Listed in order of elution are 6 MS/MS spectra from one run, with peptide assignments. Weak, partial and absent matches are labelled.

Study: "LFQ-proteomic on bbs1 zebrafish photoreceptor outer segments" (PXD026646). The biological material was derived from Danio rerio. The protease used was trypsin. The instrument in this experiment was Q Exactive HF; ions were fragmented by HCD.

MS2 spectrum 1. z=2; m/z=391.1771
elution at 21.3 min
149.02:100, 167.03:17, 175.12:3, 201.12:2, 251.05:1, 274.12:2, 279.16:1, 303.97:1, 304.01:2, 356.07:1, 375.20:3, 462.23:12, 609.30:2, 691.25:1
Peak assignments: 175.12: y1 +R, 375.20: y3 +AE, 462.23: y4 +S, 609.30: y5 +F
Top candidate: DGFSAER
Estimated confidence: probable, 90%
Monoisotopic mass: 780.3402 Da; Cleavages seen: 4 of 6; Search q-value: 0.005

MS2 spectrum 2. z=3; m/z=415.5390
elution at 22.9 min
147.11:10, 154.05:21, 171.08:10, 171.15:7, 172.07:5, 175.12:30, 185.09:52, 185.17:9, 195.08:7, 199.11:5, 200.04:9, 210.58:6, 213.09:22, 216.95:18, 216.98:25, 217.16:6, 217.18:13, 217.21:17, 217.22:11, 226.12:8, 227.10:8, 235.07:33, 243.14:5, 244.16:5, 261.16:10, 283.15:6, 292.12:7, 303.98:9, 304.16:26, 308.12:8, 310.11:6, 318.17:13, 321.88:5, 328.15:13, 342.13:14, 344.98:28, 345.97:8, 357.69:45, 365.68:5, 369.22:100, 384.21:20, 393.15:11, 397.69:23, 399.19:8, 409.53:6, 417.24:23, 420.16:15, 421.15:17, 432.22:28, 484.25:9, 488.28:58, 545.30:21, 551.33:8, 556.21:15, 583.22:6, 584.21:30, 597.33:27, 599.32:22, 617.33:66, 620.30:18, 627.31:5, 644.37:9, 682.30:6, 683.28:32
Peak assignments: 147.11: y1 +K, 261.16: y2 +N, 318.17: y3 +G, 432.22: y4 +N, 545.30: y5 +L, 644.37: y6 +V, 420.16: b4-H2O, 421.15: b4-NH3, 210.58: b4-H2O²⁺, 583.22: b5-H2O, 584.21: b5-NH3, 292.12: b5-H2O²⁺, 682.30: b6-H2O, 683.28: b6-NH3
Top candidate: QGDHYVLNGNK
Estimated confidence: secure, 98%
Monoisotopic mass: 1243.5945 Da; Cleavages seen: 6 of 10; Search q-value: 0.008
Probably mixed in: DPEALER (2+), giving 175.12: y1, 213.09: b2, 304.16: y2, 342.13: b3, 417.24: y3, 488.28: y4, 617.33: y5

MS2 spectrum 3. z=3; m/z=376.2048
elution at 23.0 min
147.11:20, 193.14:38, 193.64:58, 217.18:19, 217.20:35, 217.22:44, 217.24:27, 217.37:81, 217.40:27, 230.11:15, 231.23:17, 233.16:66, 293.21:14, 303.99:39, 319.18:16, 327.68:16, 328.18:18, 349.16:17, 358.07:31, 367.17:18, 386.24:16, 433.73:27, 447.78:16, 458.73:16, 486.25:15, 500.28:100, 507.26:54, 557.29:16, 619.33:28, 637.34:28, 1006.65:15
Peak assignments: 147.11: y1 +K, 500.28: y5, 637.34: y6 +H, 319.18: y6²⁺, 433.73: y8²⁺ +TQ, 507.26: y9²⁺ +F, 233.16: a2, 349.16: internal-TQH-H2O, 367.17: internal-TQH
Top candidate: LFTQHPQAGK
Estimated confidence: probable, 90%
Monoisotopic mass: 1125.5931 Da; Cleavages seen: 5 of 9; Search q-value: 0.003

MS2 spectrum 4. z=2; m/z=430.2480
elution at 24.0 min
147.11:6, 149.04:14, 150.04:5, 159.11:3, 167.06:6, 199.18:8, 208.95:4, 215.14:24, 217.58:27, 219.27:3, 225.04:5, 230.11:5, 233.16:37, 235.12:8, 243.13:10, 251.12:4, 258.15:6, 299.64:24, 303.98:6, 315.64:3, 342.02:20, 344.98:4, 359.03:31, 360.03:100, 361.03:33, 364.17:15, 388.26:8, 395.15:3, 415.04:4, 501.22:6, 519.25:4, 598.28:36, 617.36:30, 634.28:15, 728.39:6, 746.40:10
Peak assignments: 147.11: y1 +K, 388.26: y3 +LQ, 617.36: y5 +TQ, 746.40: y6 +E, 243.13: b2 +LE, 258.15: y2-NH3, 728.39: y6-H2O, 215.14: a2
Top candidate: LETQLQK
Estimated confidence: uncertain, 55%

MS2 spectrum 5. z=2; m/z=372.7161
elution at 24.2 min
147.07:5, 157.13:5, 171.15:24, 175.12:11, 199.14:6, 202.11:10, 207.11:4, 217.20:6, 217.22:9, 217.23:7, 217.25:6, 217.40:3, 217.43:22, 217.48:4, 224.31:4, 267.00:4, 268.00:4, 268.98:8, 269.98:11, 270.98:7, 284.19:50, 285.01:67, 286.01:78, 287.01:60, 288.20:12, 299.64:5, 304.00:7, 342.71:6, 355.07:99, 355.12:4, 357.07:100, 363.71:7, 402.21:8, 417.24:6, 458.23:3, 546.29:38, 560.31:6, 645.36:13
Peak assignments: 417.24: y4, 546.29: y5 +E, 645.36: y6 +V, 199.14: b2 +VV, 171.15: a2, 363.71: parent-H2O²⁺
Top candidate: VVEAQAK
Estimated confidence: uncertain, 55%

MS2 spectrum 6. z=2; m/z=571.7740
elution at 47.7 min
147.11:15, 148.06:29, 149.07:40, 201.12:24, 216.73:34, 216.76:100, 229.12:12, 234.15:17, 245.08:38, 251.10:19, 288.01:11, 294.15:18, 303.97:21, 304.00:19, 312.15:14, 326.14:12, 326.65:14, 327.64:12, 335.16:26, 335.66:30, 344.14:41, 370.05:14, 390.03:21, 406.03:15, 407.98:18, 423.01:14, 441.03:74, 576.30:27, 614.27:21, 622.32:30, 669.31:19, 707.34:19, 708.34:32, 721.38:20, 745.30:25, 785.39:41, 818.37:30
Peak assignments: 147.11: y1 +K, 294.15: y2 +M[+15.9949], 622.32: y5 +SQL, 785.39: y6 +Y, 245.08: b2 +ED, 721.38: y6-CH4SO
Top candidate: EDIYSQLM[+15.9949]K
Estimated confidence: probable, 85%
Monoisotopic mass: 1141.5325 Da; Cleavages seen: 5 of 8; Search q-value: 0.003
Probably mixed in: FSHGQGMMQMNDLSK (3+), giving 234.15: y2, 576.30: y5, 614.27: b6, 707.34: y6, 745.30: b7